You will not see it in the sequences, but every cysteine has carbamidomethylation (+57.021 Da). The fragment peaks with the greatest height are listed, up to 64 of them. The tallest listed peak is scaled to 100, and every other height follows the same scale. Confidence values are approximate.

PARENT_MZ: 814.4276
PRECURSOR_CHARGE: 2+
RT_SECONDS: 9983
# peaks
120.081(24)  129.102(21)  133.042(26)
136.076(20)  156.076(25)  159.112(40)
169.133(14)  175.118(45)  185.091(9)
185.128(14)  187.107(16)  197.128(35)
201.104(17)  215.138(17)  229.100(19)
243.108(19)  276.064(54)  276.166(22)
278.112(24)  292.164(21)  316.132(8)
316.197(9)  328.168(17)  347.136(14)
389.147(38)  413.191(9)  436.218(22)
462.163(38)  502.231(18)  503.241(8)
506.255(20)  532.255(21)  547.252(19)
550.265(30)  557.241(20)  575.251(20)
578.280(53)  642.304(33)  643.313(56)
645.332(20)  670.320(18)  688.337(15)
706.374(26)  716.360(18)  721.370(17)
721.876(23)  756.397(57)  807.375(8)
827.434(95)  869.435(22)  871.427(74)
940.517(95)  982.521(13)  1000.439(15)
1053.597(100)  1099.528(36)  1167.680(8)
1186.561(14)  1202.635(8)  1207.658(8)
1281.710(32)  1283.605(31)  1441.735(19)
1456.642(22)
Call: SVCDILLALHTETR
How sure: confident
Mods: only the fixed ones | Calculated monoisotopic mass: 1626.8399 Da | Error: +0.4 ppm | Intensity explained: 54% | Taxon: Homo sapiens | Measured neutral mass: 1626.841 Da | Order not shown by the fragments: S1-V2, T11-E12
Interpreted peaks: imm C(cam) 133.042 | a2 159.112 | y1 175.118 | int LA 185.128 | b2 187.107 | int CD 276.064 | y2 276.166 | b3 347.136 | int CDI 389.147 | b4 462.163 | int CDIL 502.231 | y4 506.255 | a5 547.252 | b5-H2O 557.241 | b5 575.251 | y5 643.313 | b6-H2O 670.320 | b6 688.337 | y12^2+ 721.370 | y12^2+ iso1 721.876 | y6 756.397 | y7 827.434 | y8 940.517 | y9 1053.597 | y11 1281.710 | y12 1441.735

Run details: The specimen is from Homo sapiens. The sample: strain: K562; treatment: none (nuclear proteome); extract: nuclear extract, FASP digest; method: label-free, SAX fractionation; fraction: SAX pH 6. Precursor fragmentation: HCD.